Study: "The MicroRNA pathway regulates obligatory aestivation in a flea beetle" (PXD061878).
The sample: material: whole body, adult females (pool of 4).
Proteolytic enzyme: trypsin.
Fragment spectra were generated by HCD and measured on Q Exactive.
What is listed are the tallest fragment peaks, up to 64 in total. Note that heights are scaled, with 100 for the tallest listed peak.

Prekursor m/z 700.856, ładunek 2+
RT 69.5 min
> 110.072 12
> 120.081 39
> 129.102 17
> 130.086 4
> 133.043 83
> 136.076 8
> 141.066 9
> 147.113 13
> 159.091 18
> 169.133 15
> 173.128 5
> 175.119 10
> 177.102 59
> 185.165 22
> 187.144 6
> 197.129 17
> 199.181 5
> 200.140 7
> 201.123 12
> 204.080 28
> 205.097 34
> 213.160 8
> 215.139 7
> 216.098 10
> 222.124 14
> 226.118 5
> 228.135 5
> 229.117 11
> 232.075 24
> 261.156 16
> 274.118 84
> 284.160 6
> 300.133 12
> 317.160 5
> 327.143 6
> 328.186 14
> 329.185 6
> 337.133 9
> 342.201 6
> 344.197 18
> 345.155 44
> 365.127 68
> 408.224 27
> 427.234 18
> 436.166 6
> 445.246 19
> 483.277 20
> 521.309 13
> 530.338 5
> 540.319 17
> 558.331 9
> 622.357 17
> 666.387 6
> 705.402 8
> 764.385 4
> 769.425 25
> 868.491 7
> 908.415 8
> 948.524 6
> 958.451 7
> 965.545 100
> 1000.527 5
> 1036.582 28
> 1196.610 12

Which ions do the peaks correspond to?
147.113 y1+ +K; 261.156 y2+ +N; 408.224 y3+ +F; 521.309 y4+ +I; 622.357 y5+ +T; 769.425 y6+ +F; 868.491 y7+ +V; 965.545 y8+ +P; 483.277 y8++; 1036.582 y9+ +A; 1196.610 y10+ +C(cam); 205.097 b2+ +GF; 365.127 b3+ +C(cam); 436.166 b4+ +A; 129.102 y1-H2O+; 130.086 y1-NH3+; 948.524 y8-NH3+; 177.102 a2+; 337.133 a3+; 169.133 int. PV-CO; 187.144 int. TI-CO; 197.129 int. PV; 204.080 int. C(cam)A-CO; 215.139 int. TI; 232.075 int. C(cam)A; 344.197 int. PVF; 445.246 int. PVFT; 558.331 int. PVFTI; 705.402 int. PVFTIF; 120.081 imm(F); 133.043 imm(C(cam))

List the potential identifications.
GFC(cam)APVFTIFNK, probability 0.99